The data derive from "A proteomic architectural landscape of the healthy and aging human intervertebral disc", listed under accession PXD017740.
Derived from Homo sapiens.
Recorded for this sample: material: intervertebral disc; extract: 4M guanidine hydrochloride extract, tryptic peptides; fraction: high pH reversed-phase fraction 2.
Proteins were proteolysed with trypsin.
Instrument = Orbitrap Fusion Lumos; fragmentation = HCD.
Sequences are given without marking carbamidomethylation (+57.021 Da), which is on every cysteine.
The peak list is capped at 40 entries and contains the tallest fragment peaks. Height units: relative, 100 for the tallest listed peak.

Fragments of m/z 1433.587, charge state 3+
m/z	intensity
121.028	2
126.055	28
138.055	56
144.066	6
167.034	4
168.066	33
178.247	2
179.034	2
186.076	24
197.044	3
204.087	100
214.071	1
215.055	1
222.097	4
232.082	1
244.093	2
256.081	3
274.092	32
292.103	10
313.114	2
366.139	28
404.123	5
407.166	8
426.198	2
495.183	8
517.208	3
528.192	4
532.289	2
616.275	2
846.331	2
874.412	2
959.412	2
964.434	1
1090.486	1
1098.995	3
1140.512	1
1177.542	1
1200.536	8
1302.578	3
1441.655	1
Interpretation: DQCIVDDITYNVNDTFHK, glycosylated (about 2102 Da of glycan, composition uncertain)
Reliability: fairly high, 90%
Neutral mass: 4297.739 Da
Marked peaks:
532.289 y4+
244.093 b2+
404.123 b3+
517.208 b4+
616.275 b5+
846.331 b7+
959.412 b8+
138.055 HexNAc fragment oxonium
144.066 HexNAc fragment oxonium
168.066 HexNAc-2H2O oxonium
186.076 HexNAc-H2O oxonium
204.087 HexNAc oxonium
366.139 HexHexNAc oxonium
528.192 Hex2HexNAc oxonium
1098.995 Y0++
1200.536 Y1++